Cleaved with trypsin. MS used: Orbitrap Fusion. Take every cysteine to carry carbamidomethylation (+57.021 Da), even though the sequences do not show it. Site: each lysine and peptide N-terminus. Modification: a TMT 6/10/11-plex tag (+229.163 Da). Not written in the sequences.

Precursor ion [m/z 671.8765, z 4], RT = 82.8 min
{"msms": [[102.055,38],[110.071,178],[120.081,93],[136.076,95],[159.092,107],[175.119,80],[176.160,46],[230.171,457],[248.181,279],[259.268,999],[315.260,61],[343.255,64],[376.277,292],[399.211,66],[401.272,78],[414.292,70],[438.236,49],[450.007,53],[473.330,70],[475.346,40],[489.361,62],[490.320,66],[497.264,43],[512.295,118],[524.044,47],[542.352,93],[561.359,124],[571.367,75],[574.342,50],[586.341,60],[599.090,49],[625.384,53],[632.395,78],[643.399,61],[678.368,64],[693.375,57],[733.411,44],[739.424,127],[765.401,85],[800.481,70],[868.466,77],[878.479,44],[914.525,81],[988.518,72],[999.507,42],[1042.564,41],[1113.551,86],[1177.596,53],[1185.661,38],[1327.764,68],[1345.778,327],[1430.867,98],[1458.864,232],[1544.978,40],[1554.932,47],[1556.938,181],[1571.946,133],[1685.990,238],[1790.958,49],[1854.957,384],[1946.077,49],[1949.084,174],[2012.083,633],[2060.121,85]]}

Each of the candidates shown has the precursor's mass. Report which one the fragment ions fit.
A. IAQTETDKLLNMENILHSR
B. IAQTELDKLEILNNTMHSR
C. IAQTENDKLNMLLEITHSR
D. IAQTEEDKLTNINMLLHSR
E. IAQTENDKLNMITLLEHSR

Choice A, IAQTETDKLLNMENILHSR.

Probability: 99%
Labelled peaks:
175.119: y1
399.211: y3
512.295: y4
625.384: y5
739.424: y6
868.466: y7
999.507: y8
1113.551: y9
343.255: b1
414.292: b2
542.352: b3
643.399: b4
988.518: b7
1345.778: b8
1458.864: b9
1571.946: b10
1685.990: b11
1946.077: b13
2060.121: b14
1327.764: b8-H2O
1554.932: b10-NH3
315.260: a1
1430.867: a9
574.342: int. TDK
102.055: immonium E
110.071: immonium H
230.171: cleaved tag